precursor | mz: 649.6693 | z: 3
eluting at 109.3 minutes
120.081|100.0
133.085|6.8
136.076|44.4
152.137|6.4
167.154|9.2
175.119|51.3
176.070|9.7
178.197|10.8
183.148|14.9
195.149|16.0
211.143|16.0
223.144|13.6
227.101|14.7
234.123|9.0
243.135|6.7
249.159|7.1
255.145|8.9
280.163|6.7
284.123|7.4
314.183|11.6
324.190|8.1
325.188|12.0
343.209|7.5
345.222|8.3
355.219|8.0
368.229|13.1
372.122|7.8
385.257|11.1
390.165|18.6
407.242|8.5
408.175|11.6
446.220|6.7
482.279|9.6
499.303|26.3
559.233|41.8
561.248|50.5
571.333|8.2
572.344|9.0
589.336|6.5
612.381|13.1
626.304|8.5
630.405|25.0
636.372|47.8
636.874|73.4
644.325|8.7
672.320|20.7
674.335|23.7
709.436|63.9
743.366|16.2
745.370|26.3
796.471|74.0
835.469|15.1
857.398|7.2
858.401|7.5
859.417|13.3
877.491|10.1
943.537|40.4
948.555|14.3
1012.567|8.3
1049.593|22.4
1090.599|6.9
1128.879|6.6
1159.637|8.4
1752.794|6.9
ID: unidentified

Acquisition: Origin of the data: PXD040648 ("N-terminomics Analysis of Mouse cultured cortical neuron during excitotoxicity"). The sample is from Mus musculus. The digest was prepared with trypsin. Recorded with HCD fragmentation (instrument: LTQ Orbitrap).